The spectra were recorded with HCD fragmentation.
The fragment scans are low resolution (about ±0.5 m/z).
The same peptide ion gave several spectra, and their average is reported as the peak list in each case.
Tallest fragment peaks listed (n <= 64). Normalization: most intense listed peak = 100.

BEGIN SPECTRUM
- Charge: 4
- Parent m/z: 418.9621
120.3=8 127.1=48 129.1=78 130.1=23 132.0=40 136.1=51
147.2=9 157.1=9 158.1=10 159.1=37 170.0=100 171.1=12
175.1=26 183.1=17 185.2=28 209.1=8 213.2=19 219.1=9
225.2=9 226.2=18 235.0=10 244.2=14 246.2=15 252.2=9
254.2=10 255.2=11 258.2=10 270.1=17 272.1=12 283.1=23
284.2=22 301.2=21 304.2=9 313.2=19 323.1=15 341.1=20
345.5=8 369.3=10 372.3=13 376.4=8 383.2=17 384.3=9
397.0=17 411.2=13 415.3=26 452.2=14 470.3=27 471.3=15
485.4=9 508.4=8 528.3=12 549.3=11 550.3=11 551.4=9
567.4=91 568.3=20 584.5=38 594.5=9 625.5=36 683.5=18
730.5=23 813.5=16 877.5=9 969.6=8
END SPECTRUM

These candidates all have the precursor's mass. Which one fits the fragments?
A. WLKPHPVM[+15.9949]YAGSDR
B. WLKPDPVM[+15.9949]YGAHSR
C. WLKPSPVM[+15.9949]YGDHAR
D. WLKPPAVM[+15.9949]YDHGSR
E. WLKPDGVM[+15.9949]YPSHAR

Candidate E, WLKPDGVM[+15.9949]YPSHAR.

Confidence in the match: firm
Peak annotations: 175.1 -> y1; 246.2 -> y2; 383.2 -> y3; 470.3 -> y4; 567.4 -> y5; 730.5 -> y6; 877.5 -> y7; 157.1 -> y1-H2O; 158.1 -> y1-NH3; 452.2 -> y4-H2O; 549.3 -> y5-H2O; 550.3 -> y5-NH3; 411.2 -> b3-NH3; 508.4 -> b4-NH3 or y9-H2O 2+; 136.1 -> Imm-Y; 159.1 -> Imm-W; 568.3 -> y5 iso1